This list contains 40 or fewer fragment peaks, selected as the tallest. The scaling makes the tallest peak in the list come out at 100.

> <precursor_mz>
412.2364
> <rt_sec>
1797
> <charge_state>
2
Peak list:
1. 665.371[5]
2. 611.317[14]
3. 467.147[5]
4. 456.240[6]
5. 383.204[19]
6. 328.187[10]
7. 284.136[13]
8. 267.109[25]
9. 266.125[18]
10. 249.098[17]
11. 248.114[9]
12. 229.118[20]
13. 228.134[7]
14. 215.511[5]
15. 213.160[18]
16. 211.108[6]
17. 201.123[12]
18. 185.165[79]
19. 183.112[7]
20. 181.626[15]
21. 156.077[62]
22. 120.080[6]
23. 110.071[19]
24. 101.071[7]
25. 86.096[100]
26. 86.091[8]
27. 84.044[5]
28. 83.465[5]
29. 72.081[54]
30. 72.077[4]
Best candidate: LVEVVQH
ID confidence: 0.95
Alternatives: none in contention
Theoretical neutral mass: 822.4600 Da
Intensity explained: 84%
Cleavages seen: 4 of 6
From protein: DNA-directed RNA polymerase subunit beta'' (rpoC2, P56764)
Measured neutral mass: 822.458 Da
Termini: one end was not made by the enzyme
Residues whose order the peaks leave open: L1-V2, E3-V4
Fragment assignments: 72.081: immonium V; 84.044: immonium E-18; 86.096: immonium L/I; 101.071: immonium Q; 110.071: immonium H; 156.077: y1; 185.165: a2; 201.123: int(VE-28); 211.108: int(VE-18); 213.160: b2; 228.134: int(VQ); 229.118: int(VE); 266.125: y2-18; 267.109: y2-17; 284.136: y2; 328.187: int(VEV); 383.204: y3; 611.317: y5

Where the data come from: The sample material stems from Arabidopsis thaliana. Experimental condition: genotype: DCS2 overexpression (YFP tag); treatment: immunoprecipitation bait DCS2 (YFP tag). Proteins were cut into peptides with trypsin. Acquisition: HCD on Orbitrap Fusion.